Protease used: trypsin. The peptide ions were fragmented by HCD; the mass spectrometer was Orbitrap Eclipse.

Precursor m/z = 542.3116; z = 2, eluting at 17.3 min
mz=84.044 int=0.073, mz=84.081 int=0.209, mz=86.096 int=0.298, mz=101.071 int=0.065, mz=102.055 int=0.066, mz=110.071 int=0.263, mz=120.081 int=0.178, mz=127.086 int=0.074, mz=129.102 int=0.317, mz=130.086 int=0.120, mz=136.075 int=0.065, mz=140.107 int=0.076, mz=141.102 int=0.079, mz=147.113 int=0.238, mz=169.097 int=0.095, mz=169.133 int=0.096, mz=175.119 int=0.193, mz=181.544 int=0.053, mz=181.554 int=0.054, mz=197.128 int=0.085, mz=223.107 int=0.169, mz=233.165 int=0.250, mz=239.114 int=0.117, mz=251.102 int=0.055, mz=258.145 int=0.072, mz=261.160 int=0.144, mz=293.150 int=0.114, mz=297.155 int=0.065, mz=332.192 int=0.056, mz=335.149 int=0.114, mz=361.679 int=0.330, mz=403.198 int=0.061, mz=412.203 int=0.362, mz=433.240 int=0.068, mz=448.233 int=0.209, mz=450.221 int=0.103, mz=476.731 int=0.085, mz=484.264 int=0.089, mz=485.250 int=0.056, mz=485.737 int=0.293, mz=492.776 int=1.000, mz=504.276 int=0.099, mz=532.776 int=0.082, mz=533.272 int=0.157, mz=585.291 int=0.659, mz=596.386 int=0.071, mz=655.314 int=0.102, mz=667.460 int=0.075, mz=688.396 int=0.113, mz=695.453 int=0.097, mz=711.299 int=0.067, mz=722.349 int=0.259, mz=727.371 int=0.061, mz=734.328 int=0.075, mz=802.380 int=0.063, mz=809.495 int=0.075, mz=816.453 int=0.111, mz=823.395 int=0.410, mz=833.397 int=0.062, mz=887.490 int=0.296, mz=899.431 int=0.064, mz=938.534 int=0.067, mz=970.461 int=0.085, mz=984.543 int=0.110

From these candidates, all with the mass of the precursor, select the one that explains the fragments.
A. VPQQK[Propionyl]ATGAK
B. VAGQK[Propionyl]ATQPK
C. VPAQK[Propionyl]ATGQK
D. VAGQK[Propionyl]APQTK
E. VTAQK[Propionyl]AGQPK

VPAQK[Propionyl]ATGQK, labeled C. b and y ions that find a matching peak: 5 for A, 3 for B, 10 for C, 3 for D and 3 for E.

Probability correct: 90%
Identified fragments: y9++ (492.776), y1-H2O (129.102), y8 (887.490), y1 (147.113), imm. K-NH3 (84.081), y1-NH3 (130.086), y6 (688.396), y7 (816.453), y9 (984.543), y5 (504.276), a2 (169.133), y9-NH3++ (484.264), b2 (197.128), imm. Q-NH3 (84.044), y2-NH3 (258.145), y4 (433.240), imm. Q (101.071), int PAQ (297.155), y3 (332.192)